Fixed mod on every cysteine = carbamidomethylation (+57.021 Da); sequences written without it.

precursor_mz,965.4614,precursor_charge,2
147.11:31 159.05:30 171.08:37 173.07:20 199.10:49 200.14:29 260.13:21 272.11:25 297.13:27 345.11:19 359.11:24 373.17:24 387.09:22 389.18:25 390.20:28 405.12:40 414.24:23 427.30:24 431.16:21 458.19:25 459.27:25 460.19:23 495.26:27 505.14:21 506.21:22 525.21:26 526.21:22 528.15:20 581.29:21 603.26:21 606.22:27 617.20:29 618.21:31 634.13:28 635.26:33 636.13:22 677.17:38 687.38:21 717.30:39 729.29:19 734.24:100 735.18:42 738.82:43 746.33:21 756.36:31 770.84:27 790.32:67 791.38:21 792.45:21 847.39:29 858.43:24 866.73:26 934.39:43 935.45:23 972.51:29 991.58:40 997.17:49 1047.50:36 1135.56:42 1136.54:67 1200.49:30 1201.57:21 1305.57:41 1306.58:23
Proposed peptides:
- MGTDVNIYM(+15.99)VGVQEMVK, strong
Elemental formula: C82H136N20O27S3
Error: +1.9 ppm
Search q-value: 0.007
Protein's organism: Trichodesmium erythraeum
Precursor neutral mass: 1928.908 Da
Order taken from the database: M1-D4, V5-N6, I7-V10, G11-V12, E14-V16
Labelled peaks:
y1 147.11
y4 506.21
y5 634.13
y7 790.32
b4 405.12
b6 618.21
y3-18 359.11
y5-17 617.20
b2-18 171.08
b3-18 272.11
b4-18 387.09
y7+i 791.38

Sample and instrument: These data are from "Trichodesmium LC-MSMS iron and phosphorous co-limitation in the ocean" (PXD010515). The sample derives from Trichodesmium erythraeum IMS101. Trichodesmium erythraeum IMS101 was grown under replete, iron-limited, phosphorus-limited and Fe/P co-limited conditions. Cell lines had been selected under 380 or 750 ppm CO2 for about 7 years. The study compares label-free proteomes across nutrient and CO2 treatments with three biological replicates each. Experimental condition: strain: IMS101. The proteins underwent trypsin digestion. MS used: Orbitrap Fusion. Fragment tolerance: 0.5 m/z.